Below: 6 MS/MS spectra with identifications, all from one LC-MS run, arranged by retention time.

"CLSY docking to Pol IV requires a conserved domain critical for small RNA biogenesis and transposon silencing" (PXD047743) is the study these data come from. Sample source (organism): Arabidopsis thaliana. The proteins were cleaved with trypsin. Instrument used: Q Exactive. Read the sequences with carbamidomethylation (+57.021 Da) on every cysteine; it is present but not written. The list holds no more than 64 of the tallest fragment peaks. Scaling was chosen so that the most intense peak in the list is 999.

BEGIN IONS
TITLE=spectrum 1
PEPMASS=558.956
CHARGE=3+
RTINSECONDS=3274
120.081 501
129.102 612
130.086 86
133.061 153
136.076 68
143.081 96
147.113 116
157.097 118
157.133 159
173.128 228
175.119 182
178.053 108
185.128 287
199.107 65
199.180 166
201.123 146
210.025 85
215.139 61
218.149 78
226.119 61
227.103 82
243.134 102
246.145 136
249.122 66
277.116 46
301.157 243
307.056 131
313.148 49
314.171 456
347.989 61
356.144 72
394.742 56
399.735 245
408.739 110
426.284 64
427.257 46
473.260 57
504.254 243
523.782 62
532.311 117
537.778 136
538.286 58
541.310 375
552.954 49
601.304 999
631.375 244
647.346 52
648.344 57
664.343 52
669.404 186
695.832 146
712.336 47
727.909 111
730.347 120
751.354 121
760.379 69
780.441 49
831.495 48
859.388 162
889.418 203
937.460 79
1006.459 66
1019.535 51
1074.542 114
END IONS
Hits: {"GRVIDKFEEPGGQSR": "99%"}
Formula: C71H115N23O24
Peak labels: imm. F (120.081), y1 (175.119), int EP-CO (199.107), int EP (227.103), int FE-CO (249.122), int FE (277.116), y6 2+ (301.157), int EEP (356.144), b7-H2O 2+ (399.735), b7 2+ (408.739), b4 (426.284), b8 2+ (473.260), y5 (504.254), b9 2+ (537.778), b5 (541.310), precursor-H2O 3+ (552.954), y6 (601.304), b6 (669.404), y7-H2O (712.336), y7 (730.347), y8 (859.388), y9 (1006.459), b9 (1074.542)

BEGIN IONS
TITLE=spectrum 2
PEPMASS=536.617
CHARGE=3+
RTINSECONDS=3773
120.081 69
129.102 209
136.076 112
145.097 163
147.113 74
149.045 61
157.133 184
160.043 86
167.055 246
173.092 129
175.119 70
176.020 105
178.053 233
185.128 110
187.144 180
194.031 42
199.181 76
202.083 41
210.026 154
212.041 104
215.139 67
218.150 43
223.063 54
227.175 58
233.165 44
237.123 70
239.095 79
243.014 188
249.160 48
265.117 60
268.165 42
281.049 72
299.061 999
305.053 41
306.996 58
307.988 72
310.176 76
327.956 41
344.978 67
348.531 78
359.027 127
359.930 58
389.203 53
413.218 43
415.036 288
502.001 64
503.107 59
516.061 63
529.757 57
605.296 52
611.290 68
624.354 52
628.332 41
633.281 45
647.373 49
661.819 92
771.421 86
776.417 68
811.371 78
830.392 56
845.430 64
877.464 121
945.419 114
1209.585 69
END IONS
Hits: {"IATLSNMTESDKVAK": "90%"}
Formula: C67H118N18O25S
Peak labels: y1-H2O (129.102), y1 (147.113), a2 (157.133), b2 (185.128), y2 (218.150), b3-H2O (268.165), y11 2+ (605.296), y6 (647.373), y7 (776.417), y8 (877.464), y11 (1209.585)

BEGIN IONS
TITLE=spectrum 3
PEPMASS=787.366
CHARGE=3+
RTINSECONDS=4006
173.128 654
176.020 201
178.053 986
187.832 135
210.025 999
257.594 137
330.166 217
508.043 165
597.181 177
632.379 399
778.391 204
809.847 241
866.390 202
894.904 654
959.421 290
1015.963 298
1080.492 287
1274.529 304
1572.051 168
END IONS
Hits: {"SIELEGLCQSSQSKHEDAEGR": "90%"}
Formula: C94H154N30O39S
Peak labels: a2 (173.128), b3 (330.166), y14 2+ (809.847), y15 2+ (866.390), y16 2+ (894.904), y17 2+ (959.421), y18 2+ (1015.963), y19 2+ (1080.492)

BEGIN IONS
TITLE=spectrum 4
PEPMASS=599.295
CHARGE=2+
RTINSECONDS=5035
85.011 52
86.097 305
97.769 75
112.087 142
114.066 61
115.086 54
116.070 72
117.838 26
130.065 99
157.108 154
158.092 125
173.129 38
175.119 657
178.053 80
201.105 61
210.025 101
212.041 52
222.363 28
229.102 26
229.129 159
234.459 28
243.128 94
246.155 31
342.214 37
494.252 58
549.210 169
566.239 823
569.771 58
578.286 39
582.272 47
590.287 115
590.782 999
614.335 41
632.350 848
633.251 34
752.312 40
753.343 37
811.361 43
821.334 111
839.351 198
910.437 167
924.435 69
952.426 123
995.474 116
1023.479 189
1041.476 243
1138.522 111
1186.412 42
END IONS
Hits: {"RMYDWSLAR": "99%"}
Formula: C53H80N16O14S
Peak labels: imm. L/I (86.097), imm. R-NH3 (112.087), y1-H2O (157.108), y1-NH3 (158.092), y1 (175.119), y2-NH3 (229.129), y2 (246.155), y3-NH3 (342.214), b4-NH3 (549.210), b4 (566.239), precursor-H2O 2+ (590.287), precursor-NH3 2+ (590.782), y5-H2O (614.335), y5 (632.350), b5 (752.312), b6-H2O (821.334), b6 (839.351), y7 (910.437), a7 (924.435), b7 (952.426), a8 (995.474), b8 (1023.479), y8 (1041.476)

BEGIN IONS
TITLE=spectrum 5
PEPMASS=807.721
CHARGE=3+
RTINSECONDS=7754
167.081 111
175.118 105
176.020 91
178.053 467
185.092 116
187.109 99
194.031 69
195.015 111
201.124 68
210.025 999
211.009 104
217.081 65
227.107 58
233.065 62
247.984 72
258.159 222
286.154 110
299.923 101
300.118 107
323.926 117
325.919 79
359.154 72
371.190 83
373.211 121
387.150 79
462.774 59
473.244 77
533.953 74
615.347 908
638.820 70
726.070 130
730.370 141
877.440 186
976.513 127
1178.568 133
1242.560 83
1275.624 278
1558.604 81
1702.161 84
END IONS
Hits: {"WVSSITEQQSPSDVFDPELTR": "90%"}
Formula: C106H161N27O38
Peak labels: y1 (175.118), a2 (258.159), b2 (286.154), int PSD (300.118), int TEQ (359.154), int SPSD (387.150), y5 (615.347), y6 (730.370), y7 (877.440), y8 (976.513), y10 (1178.568), y11 (1275.624)

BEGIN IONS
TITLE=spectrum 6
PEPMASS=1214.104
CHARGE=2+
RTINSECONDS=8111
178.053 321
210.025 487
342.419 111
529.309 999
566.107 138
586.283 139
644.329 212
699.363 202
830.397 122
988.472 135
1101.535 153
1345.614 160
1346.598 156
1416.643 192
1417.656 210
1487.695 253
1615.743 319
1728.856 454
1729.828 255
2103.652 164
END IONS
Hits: {"ATNIDAILQAADEIQSEDPSVAR": "90%"}
Formula: C101H167N29O40
Peak labels: y5 (529.309), b6 (586.283), y6 (644.329), b7 (699.363), y9 (988.472), y10 (1101.535), y12 (1345.614), y13 (1416.643), y13 13C (1417.656), y14 (1487.695), y15 (1615.743), y16 (1728.856)